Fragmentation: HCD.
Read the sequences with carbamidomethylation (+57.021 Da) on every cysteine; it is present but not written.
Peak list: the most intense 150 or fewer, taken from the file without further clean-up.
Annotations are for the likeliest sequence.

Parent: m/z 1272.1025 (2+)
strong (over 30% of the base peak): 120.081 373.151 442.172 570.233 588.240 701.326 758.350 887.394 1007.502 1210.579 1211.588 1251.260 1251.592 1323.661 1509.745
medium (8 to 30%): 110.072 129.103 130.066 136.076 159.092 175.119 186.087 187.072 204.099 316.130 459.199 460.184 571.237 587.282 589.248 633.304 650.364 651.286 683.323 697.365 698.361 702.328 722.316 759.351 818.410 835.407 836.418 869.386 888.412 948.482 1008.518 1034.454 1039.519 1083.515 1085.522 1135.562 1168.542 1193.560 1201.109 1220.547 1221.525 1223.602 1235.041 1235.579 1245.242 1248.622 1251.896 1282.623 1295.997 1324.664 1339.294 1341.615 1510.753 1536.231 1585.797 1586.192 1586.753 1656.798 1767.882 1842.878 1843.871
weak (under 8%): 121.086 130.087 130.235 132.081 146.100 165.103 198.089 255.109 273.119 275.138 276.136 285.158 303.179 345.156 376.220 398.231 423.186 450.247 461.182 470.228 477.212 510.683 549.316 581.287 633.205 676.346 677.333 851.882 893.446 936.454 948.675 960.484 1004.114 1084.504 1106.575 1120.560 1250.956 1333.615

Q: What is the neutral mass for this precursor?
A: The expression (m/z − 1.00728) × 2 evaluates to 2542.190 Da.

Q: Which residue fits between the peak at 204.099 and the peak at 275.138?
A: The peaks are 71.039 apart, matching alanine (A) with residue mass 71.037.

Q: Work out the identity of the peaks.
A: 204.099 = y2 +QG; 275.138 = y3 +A; 697.365 = y7; 1039.519 = y10 +DNI; 1210.579 = y12 +GN; 1323.661 = y13 +L; 1509.745 = y14 +W; 1656.798 = y15 +F; 893.446 = y16^2+ +E; 1842.878 = y17 +G; 316.130 = b3 +[Gln->pyro-Glu]-QGF; 373.151 = b4 +G; 460.184 = b5 +S; 588.240 = b6 +Q; 701.326 = b7 +L; 758.350 = b8 +G; 887.394 = b9 +E; 1034.454 = b10 +F; 1220.547 = b11 +W; 1333.615 = b12 +L; 1084.504 = b20^2+; 186.087 = y2-H2O; 187.072 = y2-NH3; 1135.562 = y11-H2O; 1193.560 = y12-NH3; 1767.882 = y16-H2O; 442.172 = b5-H2O; 570.233 = b6-H2O; 683.323 = b7-H2O; 869.386 = b9-H2O; 345.156 = a4; 255.109 = int. GSQ-H2O; 273.119 = int. GSQ; 285.158 = int. LGN; 110.072 = imm H; 120.081 = imm F; 159.092 = imm W; 121.086 = imm F isotope; 571.237 = b6-H2O isotope; 589.248 = b6 isotope; 702.328 = b7 isotope; 759.351 = b8 isotope; 1211.588 = y12 isotope; 1324.664 = y13 isotope; 1510.753 = y14 isotope; 1843.871 = y17 isotope

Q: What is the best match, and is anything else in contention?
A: [Gln->pyro-Glu]-QGFGSQLGEFWLGNDNIHALTAQG (0.99)